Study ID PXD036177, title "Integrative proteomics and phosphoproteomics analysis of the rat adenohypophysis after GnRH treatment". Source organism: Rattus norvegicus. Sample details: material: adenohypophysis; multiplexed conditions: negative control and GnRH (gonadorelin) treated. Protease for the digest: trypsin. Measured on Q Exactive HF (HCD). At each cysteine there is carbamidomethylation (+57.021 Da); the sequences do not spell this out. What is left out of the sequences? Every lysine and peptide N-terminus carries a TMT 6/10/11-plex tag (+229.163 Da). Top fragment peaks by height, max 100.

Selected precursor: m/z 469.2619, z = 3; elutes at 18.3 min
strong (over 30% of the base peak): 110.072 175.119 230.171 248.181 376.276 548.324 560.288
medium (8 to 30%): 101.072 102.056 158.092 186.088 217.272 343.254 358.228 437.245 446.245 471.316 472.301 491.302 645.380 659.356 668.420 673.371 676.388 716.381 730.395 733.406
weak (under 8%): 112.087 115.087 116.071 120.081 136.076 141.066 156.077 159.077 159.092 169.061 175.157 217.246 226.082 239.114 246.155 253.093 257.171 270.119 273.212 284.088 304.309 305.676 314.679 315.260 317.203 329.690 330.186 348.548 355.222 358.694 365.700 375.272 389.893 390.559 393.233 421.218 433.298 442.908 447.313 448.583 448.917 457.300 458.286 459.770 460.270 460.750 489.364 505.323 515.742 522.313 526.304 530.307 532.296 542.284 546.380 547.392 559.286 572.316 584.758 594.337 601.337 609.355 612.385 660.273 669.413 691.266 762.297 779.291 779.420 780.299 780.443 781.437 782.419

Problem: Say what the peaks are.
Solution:
101.072: Q immonium
102.056: E immonium
230.171: tag ion
246.155: y2^2+
317.203: b1
329.690: y4-18^2+
330.186: y4-17^2+
358.694: y5-17^2+
376.276: y1
446.245: b2
491.302: y2
532.296: a3
548.324: y3
560.288: b3
645.380: a4
659.356: y4-17
673.371: b4
676.388: y4
716.381: y5-17
730.395: b5
733.406: y5

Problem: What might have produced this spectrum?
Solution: SENLGQGDK (prob. 99%)

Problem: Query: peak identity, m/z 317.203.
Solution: m/z 317.203 is b1: the first residue (S), charge 1+.

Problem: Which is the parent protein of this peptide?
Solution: Replication protein A subunit (Rpa1, Q7TP21), residues 508 to 516.